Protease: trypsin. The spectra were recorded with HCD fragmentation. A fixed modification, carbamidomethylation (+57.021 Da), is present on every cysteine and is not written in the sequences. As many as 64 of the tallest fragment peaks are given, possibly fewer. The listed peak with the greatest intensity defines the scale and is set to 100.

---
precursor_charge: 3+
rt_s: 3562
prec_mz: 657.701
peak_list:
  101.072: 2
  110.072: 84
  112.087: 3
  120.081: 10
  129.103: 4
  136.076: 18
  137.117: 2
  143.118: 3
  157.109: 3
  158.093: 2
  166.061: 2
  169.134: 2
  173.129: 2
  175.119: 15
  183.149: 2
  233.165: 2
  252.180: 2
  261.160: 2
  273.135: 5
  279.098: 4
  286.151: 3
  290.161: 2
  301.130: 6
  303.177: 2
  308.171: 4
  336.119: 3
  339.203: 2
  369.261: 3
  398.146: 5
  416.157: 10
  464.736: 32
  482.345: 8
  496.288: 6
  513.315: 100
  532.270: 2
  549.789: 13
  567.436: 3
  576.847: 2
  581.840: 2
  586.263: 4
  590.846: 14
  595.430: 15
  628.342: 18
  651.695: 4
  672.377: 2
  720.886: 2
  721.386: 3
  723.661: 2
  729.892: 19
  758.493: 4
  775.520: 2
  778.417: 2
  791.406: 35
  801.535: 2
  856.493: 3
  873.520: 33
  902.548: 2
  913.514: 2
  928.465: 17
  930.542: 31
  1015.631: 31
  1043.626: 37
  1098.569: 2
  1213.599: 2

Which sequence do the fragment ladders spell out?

Precursor record: m/z 657.701 | charge 3+ | neutral mass 1970.081 Da.

y ladder, starting at 19.018 for water plus a proton, read from the C-terminus:
y1 175.119: +156.101 = R
y2 303.177: +128.058 = Q
y4 513.315: +210.138 = a gap (could be L/I + P, in either order)
y5 628.342: +115.027 = D
y6 791.406: +163.064 = Y
y7 928.465: +137.059 = H
y9 1098.569: +170.104 = a gap (could be A + V, or G + L/I, in either order)
y10 1213.599: +115.030 = D
Beyond the last y ion, up to the whole peptide (MH+): 757.49 = a gap that this step does not resolve

For the b series, read from the N-terminus and start from a proton (1.007):
b? 369.261: +368.254 = a gap that this step does not resolve
b? 482.345: +113.084 = L/I
b? 595.430: +113.085 = L/I
b? 758.493: +163.063 = Y
b? 873.520: +115.027 = D
b? 930.542: +57.022 = G
b? 1043.626: +113.084 = L/I

The steps fix <368.254>LLYDGLHYD<210.138>QR, where a mass stands for residues that they leave open. Mass does not tell L from I, so L stands for either.

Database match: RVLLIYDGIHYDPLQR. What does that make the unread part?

368.254 Da is RVL, whose residues add up to 368.254.
210.138 Da is PL, whose residues add up to 210.137.
Peptide mass: 1970.074 Da (calculated).

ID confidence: 99%
Peak assignments: 101.072 is imm. Q; 110.072 is imm. H; 112.087 is imm. R-NH3; 136.076 is imm. Y; 157.109 is y1-H2O; 158.093 is y1-NH3; 175.119 is y1; 233.165 is b4-NH3^2; 273.135 is internal HY-CO; 279.098 is internal YD; 286.151 is y2-NH3; 301.130 is internal HY; 303.177 is y2; 308.171 is internal GIH; 336.119 is internal YDG; 339.203 is internal PLQ; 369.261 is b3; 416.157 is internal HYD; 464.736 is y7^2; 482.345 is b4; 496.288 is y4-NH3; 513.315 is y4; 549.789 is y9^2; 567.436 is a5; 581.840 is b10-H2O^2; 590.846 is b10^2; 595.430 is b5; 628.342 is y5; 651.695 is prec-H2O^3; 672.377 is b11^2; 720.886 is b12-H2O^2; 721.386 is b12-H2O^2 13C; 729.892 is b12^2; 758.493 is b6; 778.417 is b13^2; 791.406 is y6; 856.493 is b7-NH3; 873.520 is b7; 902.548 is a8; 913.514 is b8-NH3; 928.465 is y7; 930.542 is b8; 1015.631 is a9; 1043.626 is b9; 1098.569 is y9; 1213.599 is y10